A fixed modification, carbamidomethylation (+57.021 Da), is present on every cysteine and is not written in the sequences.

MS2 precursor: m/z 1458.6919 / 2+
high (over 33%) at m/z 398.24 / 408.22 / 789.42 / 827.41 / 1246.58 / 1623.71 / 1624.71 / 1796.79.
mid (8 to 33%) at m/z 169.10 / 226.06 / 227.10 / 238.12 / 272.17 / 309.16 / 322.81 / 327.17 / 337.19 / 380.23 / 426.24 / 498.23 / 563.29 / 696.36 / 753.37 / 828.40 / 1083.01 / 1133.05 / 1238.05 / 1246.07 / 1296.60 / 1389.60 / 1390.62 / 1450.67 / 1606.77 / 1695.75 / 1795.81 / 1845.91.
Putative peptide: APASVPETPTAVTAPHSSSWDTYYQPR, probability 0.90
Precursor error: -1.1 ppm; Share of listed intensity explained: 50%; Backbone bonds with an ion: 11 of 26; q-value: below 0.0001; Protein: Phosphatidylserine lipase ABHD16A (ABHD16A, O95870); Position in protein: 25-51; Taxon: Homo sapiens; Precursor neutral mass: 2915.369 Da; Order not shown by the fragments: A1-P2, A3-S4, P6-E7, P9-V12, T13-A14, P15-H16, S17-D21, T22-Y23, Y24-Q25, P26-R27
Annotated peaks:
169.10,b2
272.17,y2
309.16,b4-H2O
327.17,b4
398.24,a5
408.22,b5-H2O
426.24,b5
563.29,y4
753.37,b8
827.41,y6
1133.05,y20²⁺
1246.07,y22²⁺
1389.60,y11
1623.71,y13
1624.71,y13+i
1795.81,y15

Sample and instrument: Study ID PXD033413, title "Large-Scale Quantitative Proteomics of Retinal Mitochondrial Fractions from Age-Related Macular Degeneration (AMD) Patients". Sample source (organism): Homo sapiens. Conditions of this sample: material: retinal pigment epithelium, organelle-enriched fraction; clinical group: early AMD (Minnesota Grading System stage 2). The digest was prepared with trypsin. Note that the instrument was Orbitrap Fusion Lumos.